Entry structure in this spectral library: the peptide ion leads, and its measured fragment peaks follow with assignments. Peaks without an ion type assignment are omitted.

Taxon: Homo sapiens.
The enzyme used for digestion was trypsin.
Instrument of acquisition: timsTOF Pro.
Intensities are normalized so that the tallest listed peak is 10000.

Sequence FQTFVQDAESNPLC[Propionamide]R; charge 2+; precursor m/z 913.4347
276.137 2156 [b(2)]
348.192 1885 [int TFV]
349.165 1675 [y(2)]
359.172 1650 [b(3)-H2O]
377.179 1710 [b(3)]
476.249 2561 [int QTFV]
506.241 4975 [b(4)-H2O]
524.250 3359 [b(4)]
559.303 10000 [y(4)]
595.324 1937 [a(5)]
605.309 3751 [b(5)-H2O]
623.320 4532 [b(5)]
673.343 4069 [y(5)]
751.379 2762 [b(6)]
760.383 5434 [y(6)]
889.418 3700 [y(7)]
904.424 4399 [prec-H2O²⁺]
960.458 3308 [y(8)]
1066.494 1830 [b(9)]
1075.482 3720 [y(9)]
1076.483 3996 [y(9) isotope]
1203.542 8246 [y(10)]
Posterior probability: 99%

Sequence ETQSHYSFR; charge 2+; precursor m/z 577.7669
322.188 1112 [y(2)]
409.223 3018 [y(3)]
454.210 2052 [y(7)-NH3²⁺]
513.240 1079 [y(8)²⁺]
555.255 1594 [y(4)-NH3]
565.240 1521 [b(5)-H2O]
568.759 3528 [prec-H2O²⁺]
569.261 3589 [prec-NH3²⁺]
572.288 10000 [y(4)]
709.346 5190 [y(5)]
746.313 994 [b(6)]
796.378 9570 [y(6)]
924.432 3438 [y(7)]
Posterior probability: 99%